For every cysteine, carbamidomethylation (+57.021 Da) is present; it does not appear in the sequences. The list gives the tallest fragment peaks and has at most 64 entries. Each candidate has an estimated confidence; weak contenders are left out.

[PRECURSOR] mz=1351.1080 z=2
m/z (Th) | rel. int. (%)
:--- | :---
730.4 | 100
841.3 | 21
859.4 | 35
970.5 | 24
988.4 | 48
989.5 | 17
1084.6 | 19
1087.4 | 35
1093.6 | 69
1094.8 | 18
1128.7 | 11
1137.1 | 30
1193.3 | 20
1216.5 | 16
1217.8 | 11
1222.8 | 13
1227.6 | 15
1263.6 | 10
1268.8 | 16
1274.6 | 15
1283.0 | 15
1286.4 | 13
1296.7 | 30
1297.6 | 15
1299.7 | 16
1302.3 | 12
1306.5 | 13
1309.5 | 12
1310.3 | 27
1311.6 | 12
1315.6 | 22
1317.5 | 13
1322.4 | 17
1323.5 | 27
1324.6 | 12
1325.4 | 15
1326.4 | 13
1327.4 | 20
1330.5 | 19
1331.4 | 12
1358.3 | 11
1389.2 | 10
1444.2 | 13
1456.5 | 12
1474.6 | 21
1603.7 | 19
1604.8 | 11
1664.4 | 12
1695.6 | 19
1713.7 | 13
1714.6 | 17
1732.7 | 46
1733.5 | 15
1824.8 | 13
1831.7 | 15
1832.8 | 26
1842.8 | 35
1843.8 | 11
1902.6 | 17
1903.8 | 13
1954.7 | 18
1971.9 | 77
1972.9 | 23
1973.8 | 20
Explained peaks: 730.4 -> y6; 841.3 -> y7-H2O; 859.4 -> y7; 988.4 -> y8; 989.5 -> y8 M+1; 1087.4 -> y9; 1093.6 -> y19^2; 1137.1 -> y20^2; 1216.5 -> y10; 1227.6 -> b12; 1474.6 -> y12; 1603.7 -> y13; 1604.8 -> y13 M+1; 1695.6 -> b16-H2O; 1713.7 -> b16; 1732.7 -> y14; 1733.5 -> y14 M+1; 1824.8 -> b17-H2O; 1831.7 -> y15; 1842.8 -> b17; 1843.8 -> b17 M+1; 1971.9 -> b18; 1972.9 -> b18 M+1; 1973.8 -> y17
Suggested sequence: SLDLSPDAAVEEEEEVEEPEVEEK
Certainty: 99%
PTMs: none
Molecular formula: C113H177N25O51
Calculated mass: 2700.2025 Da
Explained intensity: 53%
Cleavages seen: 12 of 23

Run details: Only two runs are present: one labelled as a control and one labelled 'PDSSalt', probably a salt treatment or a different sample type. Digestion was done with trypsin. Which fragmentation method? CID. Fragment m/z values are accurate only to about 0.5.